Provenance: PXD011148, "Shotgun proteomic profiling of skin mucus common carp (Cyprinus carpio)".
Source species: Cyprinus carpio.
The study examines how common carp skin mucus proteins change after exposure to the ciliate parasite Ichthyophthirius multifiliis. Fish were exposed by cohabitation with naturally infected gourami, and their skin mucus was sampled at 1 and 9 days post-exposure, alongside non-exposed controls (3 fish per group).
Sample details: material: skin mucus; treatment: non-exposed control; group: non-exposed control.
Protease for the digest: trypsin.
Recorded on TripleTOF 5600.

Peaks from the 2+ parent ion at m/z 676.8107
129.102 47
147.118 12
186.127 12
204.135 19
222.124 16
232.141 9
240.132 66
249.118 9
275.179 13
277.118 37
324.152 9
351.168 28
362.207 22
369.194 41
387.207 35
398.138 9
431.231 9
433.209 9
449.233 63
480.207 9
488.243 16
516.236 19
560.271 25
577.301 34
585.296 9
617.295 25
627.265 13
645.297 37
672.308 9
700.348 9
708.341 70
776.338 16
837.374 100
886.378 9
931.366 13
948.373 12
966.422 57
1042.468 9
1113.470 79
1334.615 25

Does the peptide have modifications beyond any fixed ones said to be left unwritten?
Yes, report cyclisation to pyroglutamate on the N-terminus.

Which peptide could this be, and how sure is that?
(-17.03)-QKFEEMQSSAGK
Certainty: secure

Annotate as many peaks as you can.
837.374 = y8, 1113.470 = y10, 708.341 = y7, 240.132 = b2, 449.233 = y5, 966.422 = y9, 129.102 = y1-H2O, 369.194 = b3-H2O, 277.118 = int FE, 645.297 = b5, 387.207 = b3, 577.301 = y6, 560.271 = y6-NH3, 617.295 = a5, 362.207 = y4, 516.236 = b4, 204.135 = y2, 222.124 = b2-H2O, 776.338 = b6, 627.265 = b5-H2O, 431.231 = y5-H2O, 886.378 = b7-H2O

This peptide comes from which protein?
Keratin 8 (A0A8C2IJM2), residues 749 to 760 (other genes whose proteins hold it: 23).

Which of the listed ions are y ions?
y2, y4, y5, y6, y7, y8, y9 and y10.

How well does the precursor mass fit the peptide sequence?
Calc. m/z 676.8112, error -0.7 ppm.

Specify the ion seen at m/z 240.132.
The ion at m/z 240.132 is b2, corresponding to the first 2 residues (QK), charge 1+.